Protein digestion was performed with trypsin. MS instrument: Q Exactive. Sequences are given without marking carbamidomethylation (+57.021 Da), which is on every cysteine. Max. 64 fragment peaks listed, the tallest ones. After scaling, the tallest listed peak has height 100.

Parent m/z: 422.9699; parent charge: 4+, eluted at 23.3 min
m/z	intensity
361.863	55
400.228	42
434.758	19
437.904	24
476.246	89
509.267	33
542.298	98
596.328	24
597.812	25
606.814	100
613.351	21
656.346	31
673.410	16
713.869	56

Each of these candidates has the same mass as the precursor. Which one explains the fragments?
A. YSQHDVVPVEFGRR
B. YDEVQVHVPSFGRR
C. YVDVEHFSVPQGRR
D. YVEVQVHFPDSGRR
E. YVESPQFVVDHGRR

C, sequence YVDVEHFSVPQGRR.

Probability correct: 0.99
Explained peaks: 613.351 is y5+ | 400.228 is y7++ | 542.298 is y9++ | 361.863 is y9+++ | 606.814 is y10++ | 656.346 is y11++ | 437.904 is y11+++ | 713.869 is y12++ | 476.246 is y12+++ | 509.267 is y13+++ | 596.328 is y5-NH3+ | 597.812 is y10-H2O++